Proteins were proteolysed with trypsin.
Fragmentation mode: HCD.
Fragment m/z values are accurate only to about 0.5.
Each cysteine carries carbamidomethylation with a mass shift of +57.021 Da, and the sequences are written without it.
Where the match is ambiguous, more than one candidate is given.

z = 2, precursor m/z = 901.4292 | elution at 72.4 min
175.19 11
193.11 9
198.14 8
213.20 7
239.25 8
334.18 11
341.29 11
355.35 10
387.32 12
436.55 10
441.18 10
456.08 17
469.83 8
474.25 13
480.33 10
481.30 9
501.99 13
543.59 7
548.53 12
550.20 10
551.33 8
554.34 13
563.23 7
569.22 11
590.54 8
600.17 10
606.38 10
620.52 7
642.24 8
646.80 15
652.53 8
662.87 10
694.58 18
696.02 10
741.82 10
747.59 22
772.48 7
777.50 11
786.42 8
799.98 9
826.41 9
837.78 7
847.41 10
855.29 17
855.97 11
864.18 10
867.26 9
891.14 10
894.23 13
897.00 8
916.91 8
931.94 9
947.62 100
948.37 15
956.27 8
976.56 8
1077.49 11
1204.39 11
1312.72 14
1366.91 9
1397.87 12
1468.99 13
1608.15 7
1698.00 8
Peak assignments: 175.19 [y1]; 694.58 [y6]; 947.62 [y9]; 1397.87 [y13]; 1468.99 [y14]; 334.18 [b3]; 855.29 [b8]; 620.52 [y5-NH3]; 864.18 [y16-H2O 2+]; 387.32 [b4-H2O]; 193.11 [a2]; 474.25 [b5-H2O or y9 2+]
Best candidate: GYLASSFEPGVGNNAYR
Chance of being right: 0.90
Next best: none found
Modified residues: none
Precursor error: +0.4 ppm
Backbone bonds with an ion: 5 of 16
From protein: Outer membrane protein SlpA (slpA, Q9RRB6)
Measured neutral mass: 1800.844 Da
Residues the ladder does not order: G1-L3, S5-E8, P9-V11, G12-Y16